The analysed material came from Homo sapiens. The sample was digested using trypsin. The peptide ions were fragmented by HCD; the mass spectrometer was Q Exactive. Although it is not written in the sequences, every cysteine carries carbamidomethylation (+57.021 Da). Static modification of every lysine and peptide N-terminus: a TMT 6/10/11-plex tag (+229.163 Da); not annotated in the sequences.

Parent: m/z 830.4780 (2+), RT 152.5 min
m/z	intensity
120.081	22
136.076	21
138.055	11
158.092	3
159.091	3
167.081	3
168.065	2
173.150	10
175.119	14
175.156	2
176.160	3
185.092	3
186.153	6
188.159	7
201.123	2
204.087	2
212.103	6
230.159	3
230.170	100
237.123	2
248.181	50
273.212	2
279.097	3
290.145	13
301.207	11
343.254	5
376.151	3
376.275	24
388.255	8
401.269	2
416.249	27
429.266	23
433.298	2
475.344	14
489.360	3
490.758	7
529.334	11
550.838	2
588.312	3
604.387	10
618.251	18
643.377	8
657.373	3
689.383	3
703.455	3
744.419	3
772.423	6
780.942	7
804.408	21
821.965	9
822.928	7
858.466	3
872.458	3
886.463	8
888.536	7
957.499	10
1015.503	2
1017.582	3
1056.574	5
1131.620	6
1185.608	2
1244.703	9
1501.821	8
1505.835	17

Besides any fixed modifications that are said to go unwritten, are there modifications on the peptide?
No modification to report.

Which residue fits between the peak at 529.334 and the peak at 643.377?
The spacing comes out at 114.043. That corresponds to asparagine (N), residue mass 114.043.

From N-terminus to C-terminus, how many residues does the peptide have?
10 residues in total.

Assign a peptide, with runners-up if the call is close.
* WLNENAVEKV (99%)

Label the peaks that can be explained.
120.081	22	unassigned
136.076	21	unassigned
138.055	11	unassigned
158.092	3	unassigned
159.091	3	W immonium
167.081	3	unassigned
168.065	2	unassigned
173.150	10	unassigned
175.119	14	unassigned
175.156	2	unassigned
176.160	3	unassigned
185.092	3	unassigned
186.153	6	unassigned
188.159	7	unassigned
201.123	2	unassigned
204.087	2	unassigned
212.103	6	unassigned
230.159	3	unassigned
230.170	100	whole tag
237.123	2	unassigned
248.181	50	unassigned
273.212	2	unassigned
279.097	3	unassigned
290.145	13	unassigned
301.207	11	unassigned
343.254	5	unassigned
376.151	3	unassigned
376.275	24	unassigned
388.255	8	a1
401.269	2	unassigned
416.249	27	b1
429.266	23	unassigned
433.298	2	unassigned
475.344	14	y2
489.360	3	unassigned
490.758	7	unassigned
529.334	11	b2
550.838	2	unassigned
588.312	3	unassigned
604.387	10	y3
618.251	18	unassigned
643.377	8	b3
657.373	3	unassigned
689.383	3	unassigned
703.455	3	y4
744.419	3	a4
772.423	6	b4
780.942	7	unassigned
804.408	21	unassigned
821.965	9	parent-NH3++
822.928	7	unassigned
858.466	3	a5
872.458	3	unassigned
886.463	8	b5
888.536	7	y6
957.499	10	b6
1015.503	2	unassigned
1017.582	3	y7
1056.574	5	b7
1131.620	6	y8
1185.608	2	b8
1244.703	9	y9
1501.821	8	unassigned
1505.835	17	unassigned

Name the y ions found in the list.
y2, y3, y4, y6, y7, y8 and y9.